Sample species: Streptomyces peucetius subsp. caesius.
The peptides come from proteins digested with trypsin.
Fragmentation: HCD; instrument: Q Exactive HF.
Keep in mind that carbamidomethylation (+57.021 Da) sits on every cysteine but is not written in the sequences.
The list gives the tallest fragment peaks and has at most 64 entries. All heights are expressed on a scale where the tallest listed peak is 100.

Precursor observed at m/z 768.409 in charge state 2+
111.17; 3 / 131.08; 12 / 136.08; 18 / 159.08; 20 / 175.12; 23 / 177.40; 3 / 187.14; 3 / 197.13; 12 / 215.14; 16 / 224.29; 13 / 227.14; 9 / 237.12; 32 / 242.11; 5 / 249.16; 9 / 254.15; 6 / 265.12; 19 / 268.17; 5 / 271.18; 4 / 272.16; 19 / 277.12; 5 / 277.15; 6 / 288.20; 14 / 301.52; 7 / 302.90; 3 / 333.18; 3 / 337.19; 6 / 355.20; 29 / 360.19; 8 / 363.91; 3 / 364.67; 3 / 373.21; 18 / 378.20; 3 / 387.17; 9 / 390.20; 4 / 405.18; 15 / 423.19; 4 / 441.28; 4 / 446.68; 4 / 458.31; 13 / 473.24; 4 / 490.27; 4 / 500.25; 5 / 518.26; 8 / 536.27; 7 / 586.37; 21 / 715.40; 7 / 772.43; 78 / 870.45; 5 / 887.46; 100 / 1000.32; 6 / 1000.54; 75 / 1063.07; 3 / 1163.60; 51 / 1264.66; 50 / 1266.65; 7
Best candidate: SAITYLDGEQGILR 0.99
PTMs: none | Chemical formula: C67H110N18O23 | Monoisotopic mass: 1534.7991 Da | Explained intensity: 81% | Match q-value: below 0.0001 | From protein: Citrate synthase (OGH68_12335, A0ABY6I8L1) | Protein positions: 55-68 | Taxon: Streptomyces peucetius
Identified fragments:
131.08,a2
136.08,imm. Y
159.08,b2
175.12,y1
187.14,int(IT-CO)
197.13,int(IT-H2O)
215.14,int(IT)
237.12,int(TY-CO)
249.16,int(YL-CO)
254.15,b3-H2O
265.12,int(TY)
271.18,y2-NH3
272.16,b3
277.15,int(YL)
288.20,y2
355.20,b4-H2O
373.21,b4
378.20,y7-NH3²⁺
458.31,y4
518.26,b5-H2O
536.27,b5
586.37,y5
772.43,y7
887.46,y8
1000.54,y9
1163.60,y10
1264.66,y11